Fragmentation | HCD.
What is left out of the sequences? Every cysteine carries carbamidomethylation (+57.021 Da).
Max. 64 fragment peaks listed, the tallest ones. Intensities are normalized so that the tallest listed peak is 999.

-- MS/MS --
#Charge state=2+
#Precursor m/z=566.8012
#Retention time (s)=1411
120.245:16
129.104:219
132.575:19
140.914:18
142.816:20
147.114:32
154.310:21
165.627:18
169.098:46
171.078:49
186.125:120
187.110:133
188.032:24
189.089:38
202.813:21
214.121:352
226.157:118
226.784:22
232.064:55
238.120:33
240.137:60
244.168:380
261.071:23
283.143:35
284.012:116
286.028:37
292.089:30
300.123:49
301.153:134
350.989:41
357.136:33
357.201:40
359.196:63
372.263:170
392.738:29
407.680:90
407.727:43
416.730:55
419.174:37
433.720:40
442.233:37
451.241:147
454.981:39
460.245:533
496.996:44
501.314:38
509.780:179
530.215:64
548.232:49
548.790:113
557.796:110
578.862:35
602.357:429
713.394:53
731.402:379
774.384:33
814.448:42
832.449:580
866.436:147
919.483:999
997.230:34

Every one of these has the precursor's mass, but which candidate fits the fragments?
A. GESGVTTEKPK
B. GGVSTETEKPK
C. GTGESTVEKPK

GGVSTETEKPK, labeled B.

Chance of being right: 0.99
Marked peaks:
- y8, 919.483
- y7, 832.449
- y8^2+, 460.245
- y5, 602.357
- y2, 244.168
- y6, 731.402
- b3, 214.121
- y1-18, 129.104
- y9^2+, 509.780
- y3, 372.263
- y8-18^2+, 451.241
- b4, 301.153
- internal VS, 187.110
- a3, 186.125
- y2-18, 226.157
- prec-18^2+, 557.796
- internal TEK, 359.196
- y7^2+, 416.730
- y6-18, 713.394
- internal ST-18, 171.078
- internal VS-18, 169.098
- y7-18^2+, 407.727
- y6-18^2+, 357.201
- internal ST, 189.089
- b4-18, 283.143
- y1, 147.114